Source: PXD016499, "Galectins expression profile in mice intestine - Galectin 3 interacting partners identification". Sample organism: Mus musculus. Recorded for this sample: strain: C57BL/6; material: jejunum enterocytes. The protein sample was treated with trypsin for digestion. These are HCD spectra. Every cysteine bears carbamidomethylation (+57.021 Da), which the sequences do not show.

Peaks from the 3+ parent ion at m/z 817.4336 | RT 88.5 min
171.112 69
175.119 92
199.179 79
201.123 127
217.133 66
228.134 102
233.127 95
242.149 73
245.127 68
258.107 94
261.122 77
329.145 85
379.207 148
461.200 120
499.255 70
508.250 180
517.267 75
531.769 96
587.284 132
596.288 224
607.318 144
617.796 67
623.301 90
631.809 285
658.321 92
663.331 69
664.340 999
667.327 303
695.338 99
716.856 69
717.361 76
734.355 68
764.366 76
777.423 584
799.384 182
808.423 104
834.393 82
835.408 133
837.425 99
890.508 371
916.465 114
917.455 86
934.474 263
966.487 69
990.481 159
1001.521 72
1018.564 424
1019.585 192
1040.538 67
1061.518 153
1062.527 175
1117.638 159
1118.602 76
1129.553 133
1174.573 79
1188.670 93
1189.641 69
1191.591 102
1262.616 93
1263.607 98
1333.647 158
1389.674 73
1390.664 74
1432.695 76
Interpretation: EVGNVHQAVQEAAVQLLGVEGRF (0.99)
Mods: none | Precursor error: +3.1 ppm | Intensity explained: 68% | Bond coverage: 15 of 22 | From protein: Phenylalanine--tRNA ligase, mitochondrial (Fars2, Q99M01) | Location: 429-451 | Measured neutral mass: 2449.279 Da
Fragment annotation:
  171.112 internal AV
  201.123 a2
  228.134 internal VQ
  242.149 internal QL
  258.107 internal QE
  329.145 internal QEA
  379.207 y3
  499.255 b5
  508.250 y4
  531.769 b10(2+)
  587.284 b11-H2O(2+)
  596.288 b11(2+)
  607.318 y5
  623.301 b12-NH3(2+)
  631.809 b12(2+)
  658.321 b13-H2O(2+)
  664.340 y6
  667.327 b13(2+)
  716.856 b14(2+)
  717.361 b14(2+)+i
  764.366 b7
  777.423 y7
  835.408 b8
  837.425 b16(2+)
  890.508 y8
  916.465 b9-H2O
  934.474 b9
  1018.564 y9
  1062.527 b10
  1117.638 y10
  1188.670 y11
  1262.616 b12
  1333.647 b13